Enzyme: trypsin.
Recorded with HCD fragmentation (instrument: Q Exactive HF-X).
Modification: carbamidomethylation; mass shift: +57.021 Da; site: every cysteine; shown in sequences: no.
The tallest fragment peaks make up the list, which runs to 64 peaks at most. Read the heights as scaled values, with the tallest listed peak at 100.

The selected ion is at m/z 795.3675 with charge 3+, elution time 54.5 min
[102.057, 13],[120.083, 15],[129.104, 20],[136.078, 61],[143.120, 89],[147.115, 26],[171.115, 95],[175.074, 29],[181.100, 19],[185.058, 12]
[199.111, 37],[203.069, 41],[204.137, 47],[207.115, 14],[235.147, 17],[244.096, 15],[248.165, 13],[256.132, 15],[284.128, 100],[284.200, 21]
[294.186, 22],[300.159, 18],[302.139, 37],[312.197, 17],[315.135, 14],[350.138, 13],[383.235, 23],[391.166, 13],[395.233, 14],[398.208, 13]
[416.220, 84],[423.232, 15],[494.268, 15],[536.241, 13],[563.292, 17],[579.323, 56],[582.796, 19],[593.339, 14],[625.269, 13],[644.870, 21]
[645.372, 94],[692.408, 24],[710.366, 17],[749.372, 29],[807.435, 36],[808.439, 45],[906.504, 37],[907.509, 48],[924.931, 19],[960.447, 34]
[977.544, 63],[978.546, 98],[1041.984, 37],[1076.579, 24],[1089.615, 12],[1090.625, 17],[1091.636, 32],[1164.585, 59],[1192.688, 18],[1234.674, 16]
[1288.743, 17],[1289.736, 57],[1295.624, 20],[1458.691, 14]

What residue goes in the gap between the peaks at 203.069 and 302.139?
The residue matching the gap of 99.070 is valine (V), residue mass 99.068.

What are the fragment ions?
147.12 (y_1 +K), 204.14 (y_2 +G), 416.22 (y_4 +PD), 563.29 (y_5 +F), 710.37 (y_6 +F), 1164.59 (y_10), 582.80 (y_10++), 1295.62 (y_11 +M), 1458.69 (y_12 +Y), 924.93 (y_15++ +DQF), 960.45 (y_16++ +A), 1041.98 (y_17++ +Y), 203.07 (b_2 +DS), 302.14 (b_3 +V), 536.24 (b_5 +YA), 129.10 (y_1-H2O), 398.21 (y_4-H2O), 185.06 (b_2-H2O), 284.13 (b_3-H2O), 175.07 (a_2), 315.14 (int ADQ), 350.14 (int YAD), 391.17 (int DQF), 749.37 (int PNKDFF), 120.08 (imm. F), 136.08 (imm. Y)

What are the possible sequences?
DSVYADQFYMPNKDFFPDGK, very strong, 99%
Probable second peptide in the scan: GIEPTIAVDLPAYTK (2+, m/z 794.45): 171.12 (b_2), 248.17 (y_2), 300.16 (b_3), 579.32 (y_5), 692.41 (y_6), 807.44 (y_7), 906.50 (y_8), 977.54 (y_9), 1090.63 (y_10)